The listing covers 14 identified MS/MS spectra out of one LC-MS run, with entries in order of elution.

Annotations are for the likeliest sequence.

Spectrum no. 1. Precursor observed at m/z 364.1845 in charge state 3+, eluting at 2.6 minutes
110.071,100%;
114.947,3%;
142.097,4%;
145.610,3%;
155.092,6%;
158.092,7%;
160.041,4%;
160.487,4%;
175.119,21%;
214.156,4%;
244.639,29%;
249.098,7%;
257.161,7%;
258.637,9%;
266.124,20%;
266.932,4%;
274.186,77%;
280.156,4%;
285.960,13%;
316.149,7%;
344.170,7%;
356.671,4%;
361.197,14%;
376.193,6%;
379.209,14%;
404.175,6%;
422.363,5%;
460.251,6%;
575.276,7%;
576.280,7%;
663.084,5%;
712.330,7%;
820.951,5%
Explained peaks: Imm-H 110.071, y2 274.186, y1 175.119, b2 266.124, b3 379.209, b3-H2O 361.197, b4 2+ 258.637, y5 575.276, y6 712.330, y1-NH3 158.092, b2-NH3 249.098, b5 2+ 316.149, y2-NH3 257.161, y4 460.251, y6 2+ 356.671
Sequences that fit: {"HQIHDADVR": "firm"}
Monoisotopic mass: 1089.5316 Da

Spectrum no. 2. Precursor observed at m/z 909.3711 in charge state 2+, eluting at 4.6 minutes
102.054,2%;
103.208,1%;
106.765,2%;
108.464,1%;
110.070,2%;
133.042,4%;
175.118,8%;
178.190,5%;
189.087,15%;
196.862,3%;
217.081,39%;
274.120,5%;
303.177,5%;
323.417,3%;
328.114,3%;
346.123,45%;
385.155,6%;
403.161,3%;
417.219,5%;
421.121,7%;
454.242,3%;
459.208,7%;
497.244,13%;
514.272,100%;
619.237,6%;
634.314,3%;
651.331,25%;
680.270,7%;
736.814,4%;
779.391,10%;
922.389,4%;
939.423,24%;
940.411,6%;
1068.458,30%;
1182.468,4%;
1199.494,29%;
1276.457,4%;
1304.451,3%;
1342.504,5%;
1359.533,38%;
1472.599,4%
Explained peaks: y4 514.272, b3 346.123, b2 217.081, y10 1359.533, y8 1068.458, y9 1199.494, y5 651.331, y7 939.423, a2 189.087, y4-NH3 497.244, y6 779.391, y1 175.118, internal C(+57.02)ME 421.121, y10 2+ 680.270, b4 459.208, b5 619.237, internal ELC(+57.02)-H2O 385.155, y10-NH3 1342.504, y3 417.219, internal LC(+57.02) 274.120, y2 303.177, y9-NH3 1182.468, y7-NH3 922.389, y11 2+ 736.814, Imm-C(cam) 133.042, internal ELC(+57.02) 403.161, b3-H2O 328.114, Imm-H 110.070, Imm-E 102.054
Sequences that fit: {"SEELC(+57.02)MEC(+57.02)QHPNQR": "firm"}
Monoisotopic mass: 1816.7291 Da

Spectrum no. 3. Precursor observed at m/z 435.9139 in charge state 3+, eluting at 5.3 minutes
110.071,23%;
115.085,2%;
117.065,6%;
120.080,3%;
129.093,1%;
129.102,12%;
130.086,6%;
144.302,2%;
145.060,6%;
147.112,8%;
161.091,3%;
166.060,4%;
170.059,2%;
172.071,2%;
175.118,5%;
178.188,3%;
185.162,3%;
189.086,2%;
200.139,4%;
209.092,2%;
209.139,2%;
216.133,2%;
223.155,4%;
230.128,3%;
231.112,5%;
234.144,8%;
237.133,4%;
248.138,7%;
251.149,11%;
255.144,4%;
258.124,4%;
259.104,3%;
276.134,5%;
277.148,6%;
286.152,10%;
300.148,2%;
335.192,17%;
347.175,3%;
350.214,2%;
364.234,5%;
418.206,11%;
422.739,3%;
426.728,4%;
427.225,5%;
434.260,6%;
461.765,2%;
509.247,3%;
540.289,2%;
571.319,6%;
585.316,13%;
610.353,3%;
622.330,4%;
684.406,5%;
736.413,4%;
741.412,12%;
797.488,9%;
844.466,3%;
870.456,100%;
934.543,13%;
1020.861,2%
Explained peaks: Imm-H 110.071, y3 335.192, y8 934.543, y1-H2O 129.102, y7 797.488, y1 147.112, y2 234.144, b2 145.060, y1-NH3 130.086, y5 571.319, a2 117.065, y4 434.260, y6 684.406, internal LHL 364.234, a3 231.112, b6 622.330, b3 259.104, b5 509.247, y2-H2O 216.133
Sequences that fit: {"SGNLHLIHVTSK": "firm"}
Monoisotopic mass: 1304.7201 Da

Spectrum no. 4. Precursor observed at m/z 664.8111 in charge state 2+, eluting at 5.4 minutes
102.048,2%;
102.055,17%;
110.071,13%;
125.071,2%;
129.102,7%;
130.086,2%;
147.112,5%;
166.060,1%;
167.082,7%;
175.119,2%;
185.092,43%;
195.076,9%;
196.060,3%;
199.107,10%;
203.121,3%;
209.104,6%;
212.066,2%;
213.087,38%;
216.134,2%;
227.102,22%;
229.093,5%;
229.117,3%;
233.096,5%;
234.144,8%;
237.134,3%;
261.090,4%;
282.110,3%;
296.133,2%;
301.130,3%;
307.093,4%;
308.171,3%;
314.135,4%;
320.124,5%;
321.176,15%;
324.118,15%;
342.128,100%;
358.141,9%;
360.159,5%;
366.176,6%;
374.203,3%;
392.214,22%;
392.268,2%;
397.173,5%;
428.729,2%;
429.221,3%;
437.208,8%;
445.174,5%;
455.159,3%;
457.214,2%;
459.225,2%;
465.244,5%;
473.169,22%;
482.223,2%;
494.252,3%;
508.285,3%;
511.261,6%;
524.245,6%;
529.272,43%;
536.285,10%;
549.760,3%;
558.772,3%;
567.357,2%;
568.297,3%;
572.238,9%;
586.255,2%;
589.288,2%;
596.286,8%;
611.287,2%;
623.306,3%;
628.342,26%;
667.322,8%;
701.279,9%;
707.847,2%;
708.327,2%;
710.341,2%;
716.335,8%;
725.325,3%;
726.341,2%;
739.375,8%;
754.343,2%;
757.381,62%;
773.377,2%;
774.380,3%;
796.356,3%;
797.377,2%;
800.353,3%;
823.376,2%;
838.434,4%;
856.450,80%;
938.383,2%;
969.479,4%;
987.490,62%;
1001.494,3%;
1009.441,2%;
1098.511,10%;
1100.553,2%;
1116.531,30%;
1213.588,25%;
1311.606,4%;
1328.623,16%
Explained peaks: b3 342.128, y8 856.450, y9 987.490, y7 757.381, y5 529.272, a2 185.092, b2 213.087, y10 1116.531, y6 628.342, y11 1213.588, y4 392.214, b4 473.169, internal PE 227.102, Imm-E 102.055, y3 321.176, b3-H2O 324.118, Imm-H 110.071, y10-H2O 1098.511, internal PE-CO 199.107, internal PEM 358.141, b5 572.238, b6 701.279, b2-H2O 195.076, y2 234.144, y7-H2O 739.375, y1-H2O 129.102, internal HA 209.104, internal EVH 366.176, y5-H2O 511.261, y1 147.112, a4 445.174, internal EMV 360.159, internal VEVH 465.244, internal EM-CO 233.096, a3 314.135, y8-H2O 838.434, internal EM 261.090, y9-H2O 969.479, b7 800.353, internal VHA 308.171, b4-H2O 455.159, y10 2+ 558.772, y4-H2O 374.203, internal VE 229.117, internal VH 237.134, y10-H2O 2+ 549.760, y9 2+ 494.252, internal PEMVE 586.255, internal HAS 296.133, internal PEMV 457.214, y8 2+ 428.729, internal MVEV 459.225, y2-H2O 216.134, y1-NH3 130.086
Sequences that fit: {"DPEMVEVHASSK": "firm"}
Monoisotopic mass: 1327.6078 Da

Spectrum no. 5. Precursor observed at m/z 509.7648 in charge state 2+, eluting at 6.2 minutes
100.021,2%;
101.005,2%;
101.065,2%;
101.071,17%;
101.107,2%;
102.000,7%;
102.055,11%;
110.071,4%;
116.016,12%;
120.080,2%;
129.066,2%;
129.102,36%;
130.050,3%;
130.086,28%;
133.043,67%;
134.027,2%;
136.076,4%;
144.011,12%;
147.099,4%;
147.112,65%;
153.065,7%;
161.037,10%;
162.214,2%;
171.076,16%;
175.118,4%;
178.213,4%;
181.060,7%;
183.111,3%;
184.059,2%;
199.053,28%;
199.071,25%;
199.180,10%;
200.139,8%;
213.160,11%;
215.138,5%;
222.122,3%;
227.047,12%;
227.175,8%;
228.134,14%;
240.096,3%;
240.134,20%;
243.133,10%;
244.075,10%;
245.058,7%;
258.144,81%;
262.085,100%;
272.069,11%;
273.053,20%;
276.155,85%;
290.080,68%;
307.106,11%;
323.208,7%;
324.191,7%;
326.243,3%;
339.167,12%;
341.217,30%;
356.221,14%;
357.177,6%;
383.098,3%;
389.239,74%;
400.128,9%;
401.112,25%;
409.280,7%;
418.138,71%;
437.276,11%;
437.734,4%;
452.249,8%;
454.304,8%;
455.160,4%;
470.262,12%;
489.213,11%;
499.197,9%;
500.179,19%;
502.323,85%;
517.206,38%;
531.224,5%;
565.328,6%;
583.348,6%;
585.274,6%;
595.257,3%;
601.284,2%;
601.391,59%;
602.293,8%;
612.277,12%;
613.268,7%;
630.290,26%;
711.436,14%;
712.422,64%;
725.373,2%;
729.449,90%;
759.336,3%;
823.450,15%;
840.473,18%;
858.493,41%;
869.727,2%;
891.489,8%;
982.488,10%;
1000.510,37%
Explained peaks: a2 262.085, y6 729.449, y2 276.155, y4 502.323, y2-H2O 258.144, y3 389.239, b3 418.138, b2 290.080, a1 133.043, y1 147.112, y6-NH3 712.422, y5 601.391, y7 858.493, b4 517.206, y1-H2O 129.102, internal QVL 341.217, y1-NH3 130.086, b5 630.290, b3-NH3 401.112, b4-NH3 500.179, y7-H2O 840.473, Imm-Q 101.071, y6-H2O 711.436, internal QV 228.134, y6-H2O 2+ 356.221, internal EQV-H2O 339.167, internal EQVL 470.262, b5-H2O 612.277, a4 489.213, b2-H2O 272.069, internal VL 213.160, Imm-E 102.055, internal IE 243.133, internal LI-CO 199.180, b3-H2O 400.128, b4-H2O 499.197, internal QVLI 454.304, internal QV-CO 200.139, a5 602.293, internal LI 227.175, b5-NH3 613.268, internal EQV 357.177, internal IE-CO 215.138, internal VLI 326.243, Imm-K 101.107
Sequences that fit: {"C(+57.02)EQVLIEK": "firm"}
Monoisotopic mass: 1017.5165 Da

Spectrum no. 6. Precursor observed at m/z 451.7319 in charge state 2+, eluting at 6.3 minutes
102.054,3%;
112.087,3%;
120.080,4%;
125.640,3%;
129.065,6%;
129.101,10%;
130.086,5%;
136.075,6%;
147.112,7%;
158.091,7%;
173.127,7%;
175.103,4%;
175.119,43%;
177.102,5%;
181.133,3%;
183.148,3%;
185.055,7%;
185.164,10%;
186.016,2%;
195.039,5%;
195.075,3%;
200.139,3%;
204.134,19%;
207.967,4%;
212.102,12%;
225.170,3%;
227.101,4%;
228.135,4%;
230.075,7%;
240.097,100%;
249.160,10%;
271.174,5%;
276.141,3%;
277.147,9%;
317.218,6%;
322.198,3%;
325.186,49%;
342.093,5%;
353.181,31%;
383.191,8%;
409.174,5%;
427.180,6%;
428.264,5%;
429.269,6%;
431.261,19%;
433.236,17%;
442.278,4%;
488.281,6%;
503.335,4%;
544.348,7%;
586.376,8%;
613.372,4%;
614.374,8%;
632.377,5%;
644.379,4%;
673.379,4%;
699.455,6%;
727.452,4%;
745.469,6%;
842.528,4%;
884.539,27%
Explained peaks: y2 204.134, y4 431.261, y1-H2O 129.101, y5 544.348, b2 230.075, y1 147.112, y3 317.218, y1-NH3 130.086, b3-NH3 342.093, y6 673.379, Imm-E 102.054
Sequences that fit: {"DNEINIGK": "good"}
Monoisotopic mass: 901.4505 Da

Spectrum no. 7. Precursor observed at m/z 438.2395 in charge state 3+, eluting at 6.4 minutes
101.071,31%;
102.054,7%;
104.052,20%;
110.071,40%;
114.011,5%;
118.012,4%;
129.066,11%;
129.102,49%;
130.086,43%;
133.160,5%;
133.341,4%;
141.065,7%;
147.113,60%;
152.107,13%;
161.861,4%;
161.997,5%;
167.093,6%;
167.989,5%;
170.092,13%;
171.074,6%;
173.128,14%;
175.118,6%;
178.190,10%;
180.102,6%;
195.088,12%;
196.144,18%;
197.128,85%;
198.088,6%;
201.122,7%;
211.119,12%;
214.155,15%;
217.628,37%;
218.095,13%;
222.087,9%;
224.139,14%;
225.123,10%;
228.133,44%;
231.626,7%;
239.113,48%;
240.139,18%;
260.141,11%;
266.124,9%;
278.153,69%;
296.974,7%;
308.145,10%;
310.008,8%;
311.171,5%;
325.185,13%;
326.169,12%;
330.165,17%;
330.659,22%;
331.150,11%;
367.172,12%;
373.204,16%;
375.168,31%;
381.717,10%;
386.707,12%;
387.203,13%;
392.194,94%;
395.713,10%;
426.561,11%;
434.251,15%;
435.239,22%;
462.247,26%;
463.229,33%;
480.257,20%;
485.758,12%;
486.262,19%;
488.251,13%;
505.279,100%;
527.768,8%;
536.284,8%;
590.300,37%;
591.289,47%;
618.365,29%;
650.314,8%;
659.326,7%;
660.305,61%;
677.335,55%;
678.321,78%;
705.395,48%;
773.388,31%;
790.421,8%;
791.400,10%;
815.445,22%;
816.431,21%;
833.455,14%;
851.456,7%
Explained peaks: y4 505.279, y3 392.194, b6-NH3 678.321, y2 278.153, y1 147.113, b6-H2O 677.335, y1-H2O 129.102, y6 705.395, internal TH 239.113, b5-NH3 591.289, internal IN 228.133, y1-NH3 130.086, Imm-H 110.071, b5-H2O 590.300, b4-NH3 463.229, y3-NH3 375.168, a1 101.071, y5 618.365, b4-H2O 462.247, y7-H2O 815.445, y7-NH3 816.431, b4 480.257, Imm-M 104.052, a2 214.155, internal SI-CO 173.128, y7 833.455, b2-H2O 224.139, y4-NH3 488.251, b3-H2O 325.185, y8 2+ 485.758, internal TH-CO 211.119, internal THQ 367.172, b3-NH3 326.169, y2-H2O 260.141, b2-NH3 225.123, b7-H2O 2+ 395.713, b7-NH3 791.400, internal HQ 266.124, b7-H2O 790.421, y9 2+ 536.284, y9-NH3 2+ 527.768, internal SI 201.122, b4-H2O 2+ 231.626
Sequences that fit: {"QLTHQSIINMK": "firm"}
Monoisotopic mass: 1311.6969 Da

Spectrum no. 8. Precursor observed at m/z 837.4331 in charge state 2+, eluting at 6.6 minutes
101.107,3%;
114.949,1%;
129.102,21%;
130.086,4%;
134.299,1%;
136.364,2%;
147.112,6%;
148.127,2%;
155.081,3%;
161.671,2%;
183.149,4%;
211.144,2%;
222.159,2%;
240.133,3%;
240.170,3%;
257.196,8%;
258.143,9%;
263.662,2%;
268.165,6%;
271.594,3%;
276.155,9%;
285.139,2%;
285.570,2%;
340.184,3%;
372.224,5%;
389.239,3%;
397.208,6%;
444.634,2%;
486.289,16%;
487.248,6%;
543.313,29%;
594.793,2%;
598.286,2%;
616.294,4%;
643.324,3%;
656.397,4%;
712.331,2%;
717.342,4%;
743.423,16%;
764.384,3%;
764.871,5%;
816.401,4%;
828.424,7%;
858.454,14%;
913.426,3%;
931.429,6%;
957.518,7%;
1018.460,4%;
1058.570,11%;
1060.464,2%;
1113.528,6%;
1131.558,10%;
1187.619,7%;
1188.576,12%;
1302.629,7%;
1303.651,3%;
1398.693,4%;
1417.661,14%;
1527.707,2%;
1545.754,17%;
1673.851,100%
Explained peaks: precursor 1673.851, y5 543.313, y1-H2O 129.102, y14 1545.754, y7 743.423, y4 486.289, y8 858.454, y13 1417.661, b11 1188.576, y10 1058.570, b10 1131.558, y2-H2O 258.143, y2 276.155, b2 257.196, y12 1302.629, precursor-H2O 2+ 828.424, y11 1187.619, y9 957.518, b8 931.429, y1 147.112, internal GPLE 397.208, b10-H2O 1113.528, internal LGP 268.165, b4 487.248, b3 372.224, y14-NH3 2+ 764.871, b13 1398.693, b6 717.342, b5 616.294, b9 1018.460, b7 816.401, y1-NH3 130.086, y6 656.397, internal PL-CO 183.149, internal PLE 340.184, b14 2+ 764.384, b12 2+ 643.324, b8-H2O 913.426, y3 389.239, a1 101.107, internal GP 155.081, b2-NH3 240.170, b11 2+ 594.793, b5-H2O 598.286, internal PL 211.144
Sequences that fit: {"KKDDETVDSLGPLEK": "firm"}
Monoisotopic mass: 1672.8519 Da

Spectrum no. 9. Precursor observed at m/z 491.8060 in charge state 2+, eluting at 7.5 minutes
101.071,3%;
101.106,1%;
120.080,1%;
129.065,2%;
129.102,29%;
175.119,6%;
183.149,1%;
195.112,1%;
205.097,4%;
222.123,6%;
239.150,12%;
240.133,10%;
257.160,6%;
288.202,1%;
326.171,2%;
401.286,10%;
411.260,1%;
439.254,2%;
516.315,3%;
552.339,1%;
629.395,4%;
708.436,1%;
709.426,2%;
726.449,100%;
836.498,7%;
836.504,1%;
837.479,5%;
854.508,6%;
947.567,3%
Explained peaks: y6 726.449, b2-H2O 239.150, b2-NH3 240.133, y3 401.286, y7-H2O 836.498, y7 854.508, b2 257.160, y1 175.119, y7-NH3 837.479, y5 629.395, Imm-Q 101.071, y4 516.315, internal PLDL 439.254, y6-NH3 709.426, internal PLD 326.171, a1 101.106, y2 288.202, internal PLDLI 552.339, y6-H2O 708.436
Sequences that fit: {"KQPLDLIR": "firm"}
Monoisotopic mass: 981.5971 Da

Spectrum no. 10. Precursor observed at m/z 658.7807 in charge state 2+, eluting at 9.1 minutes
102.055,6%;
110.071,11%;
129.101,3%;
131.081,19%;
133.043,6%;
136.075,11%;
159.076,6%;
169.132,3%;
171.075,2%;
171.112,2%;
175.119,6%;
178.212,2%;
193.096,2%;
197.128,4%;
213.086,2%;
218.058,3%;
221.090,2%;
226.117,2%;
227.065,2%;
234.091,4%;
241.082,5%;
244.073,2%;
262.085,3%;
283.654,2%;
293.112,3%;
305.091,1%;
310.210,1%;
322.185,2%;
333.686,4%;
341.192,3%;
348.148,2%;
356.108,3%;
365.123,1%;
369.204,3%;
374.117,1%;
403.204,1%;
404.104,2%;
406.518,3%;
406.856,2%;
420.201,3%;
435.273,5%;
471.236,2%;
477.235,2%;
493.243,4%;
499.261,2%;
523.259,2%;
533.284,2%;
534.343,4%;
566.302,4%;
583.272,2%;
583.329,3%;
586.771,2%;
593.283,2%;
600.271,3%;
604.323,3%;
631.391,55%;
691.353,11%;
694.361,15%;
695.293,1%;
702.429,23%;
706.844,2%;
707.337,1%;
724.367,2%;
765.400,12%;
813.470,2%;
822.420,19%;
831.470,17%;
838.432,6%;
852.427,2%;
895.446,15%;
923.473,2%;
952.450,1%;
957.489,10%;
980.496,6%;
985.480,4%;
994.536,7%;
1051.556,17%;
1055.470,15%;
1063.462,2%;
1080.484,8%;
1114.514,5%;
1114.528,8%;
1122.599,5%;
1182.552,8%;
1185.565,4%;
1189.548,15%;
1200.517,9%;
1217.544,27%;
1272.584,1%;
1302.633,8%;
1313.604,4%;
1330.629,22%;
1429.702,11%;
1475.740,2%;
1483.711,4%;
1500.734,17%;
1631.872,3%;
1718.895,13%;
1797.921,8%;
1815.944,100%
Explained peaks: y8 895.446, y9 1055.470, y6 691.353, y1 175.119, a1 133.043, y7 838.432, a2 234.091, y3 420.201, y5 604.323, b2 262.085, b3-H2O 404.104, y4 533.284, b2-H2O 244.073
Sequences that fit: {"C(+57.02)TC(+57.02)GFSAIMNR": "good"}
Monoisotopic mass: 1315.5471 Da

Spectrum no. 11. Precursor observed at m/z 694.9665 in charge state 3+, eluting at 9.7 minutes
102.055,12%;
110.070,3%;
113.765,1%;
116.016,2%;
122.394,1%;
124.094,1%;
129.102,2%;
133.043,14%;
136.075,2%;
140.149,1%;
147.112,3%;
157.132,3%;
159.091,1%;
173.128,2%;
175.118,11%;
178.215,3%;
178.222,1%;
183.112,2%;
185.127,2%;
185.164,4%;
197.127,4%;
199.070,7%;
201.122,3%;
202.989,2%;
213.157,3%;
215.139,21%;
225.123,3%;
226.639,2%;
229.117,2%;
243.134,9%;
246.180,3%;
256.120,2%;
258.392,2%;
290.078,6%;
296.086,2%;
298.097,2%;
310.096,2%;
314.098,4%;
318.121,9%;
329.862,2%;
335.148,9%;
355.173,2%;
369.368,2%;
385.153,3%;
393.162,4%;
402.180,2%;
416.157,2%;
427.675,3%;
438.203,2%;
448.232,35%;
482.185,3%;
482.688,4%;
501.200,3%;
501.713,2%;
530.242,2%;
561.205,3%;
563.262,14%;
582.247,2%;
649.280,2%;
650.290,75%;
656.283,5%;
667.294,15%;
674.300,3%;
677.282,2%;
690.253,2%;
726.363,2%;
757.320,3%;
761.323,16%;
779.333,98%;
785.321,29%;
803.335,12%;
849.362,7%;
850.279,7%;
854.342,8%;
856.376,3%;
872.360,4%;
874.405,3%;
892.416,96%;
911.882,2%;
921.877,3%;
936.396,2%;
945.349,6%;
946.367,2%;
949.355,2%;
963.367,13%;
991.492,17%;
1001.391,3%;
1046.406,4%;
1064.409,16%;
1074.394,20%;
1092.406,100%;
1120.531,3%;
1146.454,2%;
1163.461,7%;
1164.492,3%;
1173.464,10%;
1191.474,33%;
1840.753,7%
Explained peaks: b8 1092.406, y6 779.333, y7 892.416, y5 650.290, y3 448.232, b9 1191.474, b6-H2O 785.321, a2 215.139, b8-H2O 1074.394, y8 991.492, a8 1064.409, y6-H2O 761.323, y4 563.262, Imm-C(cam) 133.043, b7 963.367, a1 102.055, b6 803.335, y1 175.118, b9-H2O 1173.464, b2 243.134, y2 335.148, y2-NH3 318.121, y14 1840.753, b7-H2O 945.349, internal EC(+57.02) 290.078, b5-H2O 656.283, internal VL-CO 185.164, b6-H2O 2+ 393.162, b7 2+ M+1 482.688, b7 2+ 482.185, y7-H2O 874.405, b5 674.300, b3-H2O 385.153, internal EV-CO 201.122, y9 1120.531, internal VL 213.157, b2-H2O 225.123, internal C(+57.02)RDE 561.205, b15-NH3 2+ 946.367, internal EV 229.117, y14-H2O 2+ 911.882, y7-NH3 2+ 438.203
Sequences that fit: {"ELC(+57.02)RDEC(+57.02)EVLESDLC(+57.02)R": "firm"}
Monoisotopic mass: 2081.8816 Da

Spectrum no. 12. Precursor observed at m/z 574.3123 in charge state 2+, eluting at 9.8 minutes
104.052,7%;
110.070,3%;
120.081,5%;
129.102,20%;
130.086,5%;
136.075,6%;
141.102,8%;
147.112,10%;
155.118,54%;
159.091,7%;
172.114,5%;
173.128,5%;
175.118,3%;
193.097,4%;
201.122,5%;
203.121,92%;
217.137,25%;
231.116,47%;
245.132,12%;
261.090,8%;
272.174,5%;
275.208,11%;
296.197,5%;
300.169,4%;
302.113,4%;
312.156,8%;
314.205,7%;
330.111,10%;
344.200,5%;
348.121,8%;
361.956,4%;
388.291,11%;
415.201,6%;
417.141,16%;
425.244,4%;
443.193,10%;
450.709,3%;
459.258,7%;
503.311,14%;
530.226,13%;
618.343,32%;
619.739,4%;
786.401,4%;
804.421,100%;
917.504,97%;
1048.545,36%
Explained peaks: y6 804.421, y7 917.504, a2 203.121, b2 231.116, y8 1048.545, y5 618.343, internal MI-CO 217.137, y1-H2O 129.102, internal WDD 417.141, y4 503.311, internal IWDD 530.226, internal MI 245.132, y3 388.291, y2 275.208, y1 147.112, y7 2+ 459.258, Imm-M 104.052, Imm-W 159.091, y1-NH3 130.086, internal IW-CO 272.174, b3 344.200, internal IW 300.169, internal WD 302.113
Sequences that fit: {"VMIWDDLKK": "firm"}
Monoisotopic mass: 1146.6107 Da

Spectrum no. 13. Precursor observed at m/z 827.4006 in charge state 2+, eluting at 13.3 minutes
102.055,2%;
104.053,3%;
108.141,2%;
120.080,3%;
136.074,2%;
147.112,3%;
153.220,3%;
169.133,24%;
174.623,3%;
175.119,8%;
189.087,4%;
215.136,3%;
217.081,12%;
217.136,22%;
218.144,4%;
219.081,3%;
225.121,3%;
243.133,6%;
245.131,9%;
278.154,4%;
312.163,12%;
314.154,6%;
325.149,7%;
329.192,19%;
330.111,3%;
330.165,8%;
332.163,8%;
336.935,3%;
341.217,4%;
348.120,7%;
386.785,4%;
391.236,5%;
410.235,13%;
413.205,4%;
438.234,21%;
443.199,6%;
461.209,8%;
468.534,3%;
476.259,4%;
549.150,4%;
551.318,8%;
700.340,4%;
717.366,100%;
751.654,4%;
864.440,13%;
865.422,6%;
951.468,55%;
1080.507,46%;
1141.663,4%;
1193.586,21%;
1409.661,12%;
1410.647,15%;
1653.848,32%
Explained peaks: y7 717.366, y9 951.468, y10 1080.507, a2 217.136, y11 1193.586, y3 329.192, y8 864.440, y13 1409.661, internal SE 217.081, y3-NH3 312.163, b2 245.131, internal SEL 330.165, b4 461.209, b3 332.163, y1 175.119, internal MSE 348.120, internal EL 243.133, b3-H2O 314.154, b4-H2O 443.199, y7-NH3 700.340, internal SE-CO 189.087, y4 476.259, internal MS 219.081, Imm-F 120.080, internal EL-H2O 225.121, internal EL-CO 215.136, internal MSE-H2O 330.111, Imm-M 104.053, Imm-E 102.055
Sequences that fit: {"LMSELESFPGSFPGR": "firm"}
Monoisotopic mass: 1652.7868 Da

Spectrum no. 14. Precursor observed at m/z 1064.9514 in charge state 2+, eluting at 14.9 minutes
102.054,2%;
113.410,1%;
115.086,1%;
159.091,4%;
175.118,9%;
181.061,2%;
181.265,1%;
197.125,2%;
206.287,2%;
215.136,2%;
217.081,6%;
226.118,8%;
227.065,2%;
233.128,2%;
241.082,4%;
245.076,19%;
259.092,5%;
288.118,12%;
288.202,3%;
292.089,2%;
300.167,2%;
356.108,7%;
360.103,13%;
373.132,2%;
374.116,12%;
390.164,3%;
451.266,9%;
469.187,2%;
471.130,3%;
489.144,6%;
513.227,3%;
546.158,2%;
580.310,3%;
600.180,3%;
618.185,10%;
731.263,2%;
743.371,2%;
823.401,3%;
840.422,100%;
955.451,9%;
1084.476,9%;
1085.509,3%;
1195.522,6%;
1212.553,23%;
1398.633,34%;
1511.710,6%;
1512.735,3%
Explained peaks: y6 840.422, y10 1398.633, y9 1212.553, b2 245.076, b3 360.103, internal EDE 374.116, b5 618.185, y8 1084.476, y7 955.451, y3 451.266, y1 175.118, internal EDE-H2O 356.108, a2 217.081, y11 1511.710, b4 489.144, y9-NH3 1195.522, internal EE 259.092, Imm-W 159.091, internal EE-H2O 241.082, y4 580.310, b5-H2O 600.180, internal PYE 390.164, y6-NH3 823.401, y2 288.202, b4-H2O 471.130, internal LW 300.167, y5 743.371, b6 731.263, internal QED 373.132, b2-H2O 227.065, Imm-E 102.054
Sequences that fit: {"DEDEELWQEDPYEYIR": "firm"}
Monoisotopic mass: 2127.8909 Da

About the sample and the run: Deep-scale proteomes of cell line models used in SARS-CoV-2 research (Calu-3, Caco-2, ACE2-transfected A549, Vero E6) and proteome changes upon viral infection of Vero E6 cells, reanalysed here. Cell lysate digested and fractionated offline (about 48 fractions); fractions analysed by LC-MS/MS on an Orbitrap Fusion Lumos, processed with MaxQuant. enzyme=trypsin. The mass spectrometer used for acquisition was Orbitrap Fusion Lumos.